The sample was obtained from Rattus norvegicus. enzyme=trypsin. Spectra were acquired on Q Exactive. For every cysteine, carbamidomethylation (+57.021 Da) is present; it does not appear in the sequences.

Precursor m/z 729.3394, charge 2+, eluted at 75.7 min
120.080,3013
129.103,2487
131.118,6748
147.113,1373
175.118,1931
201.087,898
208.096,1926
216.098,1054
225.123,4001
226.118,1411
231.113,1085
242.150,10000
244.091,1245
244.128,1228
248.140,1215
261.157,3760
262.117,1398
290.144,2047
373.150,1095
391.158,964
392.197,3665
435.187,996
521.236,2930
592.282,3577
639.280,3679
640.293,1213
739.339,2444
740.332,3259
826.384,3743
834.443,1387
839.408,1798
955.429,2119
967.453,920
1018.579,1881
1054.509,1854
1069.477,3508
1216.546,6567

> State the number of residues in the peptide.
Length: 12 residues.

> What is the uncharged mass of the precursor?
Take the m/z, subtract 1.00728, multiply what remains by 2, and you get 1456.664 Da.

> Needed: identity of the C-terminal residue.
Lysine, i.e. K.

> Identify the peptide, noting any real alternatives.
IQFNESFAEMNK
How sure: 99%

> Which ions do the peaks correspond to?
[(147.113, "y1 +K"), (261.157, "y2 +N"), (392.197, "y3 +M"), (521.236, "y4 +E"), (592.282, "y5 +A"), (739.339, "y6 +F"), (826.384, "y7 +S"), (955.429, "y8 +E"), (1069.477, "y9 +N"), (1216.546, "y10 +F"), (242.150, "b2 +IQ"), (129.103, "y1-H2O"), (244.128, "y2-NH3"), (225.123, "b2-NH3"), (201.087, "int(AE)"), (216.098, "int(NE-CO)"), (244.091, "int(NE)"), (435.187, "int(ESFA)"), (120.080, "imm. F")]

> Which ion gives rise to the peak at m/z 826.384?
m/z 826.384 is identified as y7, representing the last 7 residues (SFAEMNK), charge 1+.

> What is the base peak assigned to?
The annotation at m/z 242.150 is b2, which stands for the first 2 residues (IQ), charge 1+.

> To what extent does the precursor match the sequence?
Referenced to the computed m/z of 729.3401, the error is -1.0 ppm.